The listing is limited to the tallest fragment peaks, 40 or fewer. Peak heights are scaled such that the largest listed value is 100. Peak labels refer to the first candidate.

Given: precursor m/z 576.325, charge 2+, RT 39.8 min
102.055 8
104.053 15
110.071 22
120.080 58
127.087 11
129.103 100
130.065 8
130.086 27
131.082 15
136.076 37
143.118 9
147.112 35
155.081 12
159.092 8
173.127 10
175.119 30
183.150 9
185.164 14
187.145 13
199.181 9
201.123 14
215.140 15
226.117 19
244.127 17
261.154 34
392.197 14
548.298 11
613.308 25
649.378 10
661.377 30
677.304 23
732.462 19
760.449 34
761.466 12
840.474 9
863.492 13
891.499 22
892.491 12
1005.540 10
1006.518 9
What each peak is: y1-H2O (129.103); imm F (120.080); y1 (147.112); b6 (760.449); y2 (261.154); b5 (661.377); y1-NH3 (130.086); b7 (891.499); y2-NH3 (244.127); imm M (104.053); y3 (392.197); a7 (863.492); b4 (548.298); b8 (1005.540)
Best candidate: RFPFLVMNK (prob. 99%)
Chemical formula: C55H86N14O11S; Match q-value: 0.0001; Measured neutral mass: 1150.635 Da; Residues whose order the peaks leave open: R1-F4

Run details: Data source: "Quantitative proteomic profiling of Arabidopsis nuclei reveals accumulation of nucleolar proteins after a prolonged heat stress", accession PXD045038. Species of origin: Arabidopsis thaliana. Conditions of this sample: strain: Col-0; material: seedling nuclei; time: 15-day-old seedlings; medium: MS medium with 1% sucrose; extract: nuclear protein extract. Proteins were proteolysed with trypsin. Measured on Q Exactive Plus.